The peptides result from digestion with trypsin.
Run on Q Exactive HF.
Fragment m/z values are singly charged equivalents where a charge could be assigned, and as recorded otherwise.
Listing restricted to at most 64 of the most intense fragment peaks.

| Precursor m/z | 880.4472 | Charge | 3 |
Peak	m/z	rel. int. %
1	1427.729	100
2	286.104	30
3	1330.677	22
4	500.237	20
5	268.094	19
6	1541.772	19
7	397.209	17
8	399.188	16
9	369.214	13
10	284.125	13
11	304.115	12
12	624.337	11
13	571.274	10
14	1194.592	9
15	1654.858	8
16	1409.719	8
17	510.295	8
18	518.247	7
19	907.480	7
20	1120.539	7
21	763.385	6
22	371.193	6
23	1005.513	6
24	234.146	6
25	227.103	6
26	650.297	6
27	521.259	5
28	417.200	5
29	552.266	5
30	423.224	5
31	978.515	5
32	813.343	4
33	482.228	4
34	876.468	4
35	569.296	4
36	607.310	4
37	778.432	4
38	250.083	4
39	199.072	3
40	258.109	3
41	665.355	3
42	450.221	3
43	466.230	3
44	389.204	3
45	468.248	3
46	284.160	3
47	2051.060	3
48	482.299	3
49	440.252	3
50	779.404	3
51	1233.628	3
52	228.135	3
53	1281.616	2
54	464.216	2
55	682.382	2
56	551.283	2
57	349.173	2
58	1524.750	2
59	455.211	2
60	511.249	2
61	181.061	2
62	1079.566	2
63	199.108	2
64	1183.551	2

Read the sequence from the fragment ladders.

Neutral precursor mass: 2638.320 Da, from m/z 880.4472 at charge 3+.

y-ion series, C-terminus onward, starting at 19.018 (water plus a proton):
y2 234.146: +215.128 = a gap (could be K + S, in either order)
y3 349.173: +115.027 = D
y4 450.221: +101.048 = T
y5 521.259: +71.038 = A
y6 650.297: +129.038 = E
y7 763.385: +113.088 = L/I
y8 876.468: +113.083 = L/I
y9 1005.513: +129.045 = E
y10 1120.539: +115.026 = D
y11 1233.628: +113.089 = L/I
y12 1330.677: +97.049 = P
y13 1427.729: +97.052 = P
y14 1541.772: +114.043 = N
y15 1654.858: +113.086 = L/I
y 2051.060: +396.202 = an open gap
Final y -> MH+: 588.27 = an open gap

The b series goes from the N-terminus, and its starting value is a proton (1.007):
b 304.115: +303.108 = an open gap
b 417.200: +113.085 = L/I
b 518.247: +101.047 = T

Given the precursor mass, the b ion at 518.247 and the y ion at 2051.060 break bonds that are 71.03 apart: A

That gives [303.108 Da]LTA[396.202 Da]LNPPLDELLEATD[215.128 Da]; these steps do not settle the rest. L stands for leucine or isoleucine, which have the same mass.

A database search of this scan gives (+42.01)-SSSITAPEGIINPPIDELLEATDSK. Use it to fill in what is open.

303.108 Da is (+42.01)-SSS, whose residues add up to 303.107.
396.202 Da is PEGI, whose residues add up to 396.201.
215.128 Da is SK, whose residues add up to 215.127.
Total: 2638.323 Da calculated, 2638.320 Da from the precursor.

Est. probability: 0.99
Assigned peaks: 199.072 (b2-H2O), 199.108 (internal PE-CO), 227.103 (internal PE), 228.135 (internal IN), 234.146 (y2), 284.125 (internal PEG), 286.104 (b3-H2O), 304.115 (b3), 349.173 (y3), 389.204 (a4), 397.209 (internal PEGI), 399.188 (b4-H2O), 417.200 (b4), 423.224 (internal PPID), 450.221 (y4), 500.237 (b5-H2O), 510.295 (internal PEGII), 518.247 (b5), 521.259 (y5), 552.266 (internal PPIDE), 571.274 (b6-H2O), 624.337 (internal PEGIIN), 650.297 (y6), 665.355 (internal PPIDEL), 763.385 (y7), 876.468 (y8), 1005.513 (y9), 1120.539 (y10), 1233.628 (y11), 1330.677 (y12), 1409.719 (y13-H2O), 1427.729 (y13), 1524.750 (y14-NH3), 1541.772 (y14), 1654.858 (y15), 2051.060 (y19)